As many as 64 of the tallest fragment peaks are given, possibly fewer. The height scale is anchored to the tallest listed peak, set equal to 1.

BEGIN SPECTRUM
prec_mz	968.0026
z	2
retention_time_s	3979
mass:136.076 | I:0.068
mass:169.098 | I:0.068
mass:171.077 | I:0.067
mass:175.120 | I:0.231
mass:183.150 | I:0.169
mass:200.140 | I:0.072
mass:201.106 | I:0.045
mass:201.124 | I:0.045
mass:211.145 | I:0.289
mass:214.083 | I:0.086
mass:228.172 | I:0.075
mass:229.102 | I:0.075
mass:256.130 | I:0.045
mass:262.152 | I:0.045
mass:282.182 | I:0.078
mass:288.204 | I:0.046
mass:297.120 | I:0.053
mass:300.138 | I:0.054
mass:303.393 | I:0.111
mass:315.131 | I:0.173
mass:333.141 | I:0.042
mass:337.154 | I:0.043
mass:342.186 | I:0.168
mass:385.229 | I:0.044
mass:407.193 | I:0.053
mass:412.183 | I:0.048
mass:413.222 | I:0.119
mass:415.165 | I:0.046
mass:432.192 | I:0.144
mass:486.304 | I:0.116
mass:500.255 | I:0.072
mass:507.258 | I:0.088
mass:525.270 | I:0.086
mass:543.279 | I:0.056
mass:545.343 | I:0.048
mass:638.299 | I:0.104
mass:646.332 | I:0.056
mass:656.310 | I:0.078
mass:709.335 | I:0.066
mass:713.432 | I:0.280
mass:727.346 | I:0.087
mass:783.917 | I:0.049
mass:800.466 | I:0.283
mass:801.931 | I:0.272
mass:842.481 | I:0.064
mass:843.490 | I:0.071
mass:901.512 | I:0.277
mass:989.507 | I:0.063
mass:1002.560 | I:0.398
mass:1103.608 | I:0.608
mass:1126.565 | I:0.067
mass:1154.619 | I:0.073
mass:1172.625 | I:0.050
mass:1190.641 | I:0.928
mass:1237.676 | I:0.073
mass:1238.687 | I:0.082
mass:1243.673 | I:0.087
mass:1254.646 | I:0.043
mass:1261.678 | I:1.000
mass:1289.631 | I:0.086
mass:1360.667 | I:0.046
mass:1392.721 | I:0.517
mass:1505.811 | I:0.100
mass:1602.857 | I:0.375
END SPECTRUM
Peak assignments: {"1261.68": "y13", "1190.64": "y12", "1103.61": "y11", "1392.72": "y14", "1002.56": "y10", "1602.86": "y16", "211.15": "int PL", "800.47": "y8", "713.43": "y7", "901.51": "y9", "801.93": "y16++", "175.12": "y1", "315.13": "b4-H2O", "183.15": "int PL-CO", "342.19": "int PLM", "413.22": "int PLMA", "1505.81": "y15", "727.35": "b8-H2O", "1243.67": "y13-H2O", "525.27": "b6-H2O", "214.08": "b3-H2O", "656.31": "b7-H2O", "500.26": "int PLMAS", "169.10": "int PA", "543.28": "b6", "1172.63": "y12-H2O", "412.18": "b5-H2O", "545.34": "y5", "288.20": "y2", "201.12": "int SL", "256.13": "int SPA", "333.14": "b4"}
Sequence: SGSTPLMASTTTSPAGSLIR 99%
Mods: none
Formula: C80H139N23O30S
Precursor error: +6.6 ppm
Explained intensity: 76%
Neutral mass: 1933.991 Da

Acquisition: Species: Methanococcus maripaludis. Conditions of this sample: strain: JJ (DSM 2067); genome: CP026606; material: cells; medium: McSe medium. Digest: trypsin. Setup: Q Exactive, HCD.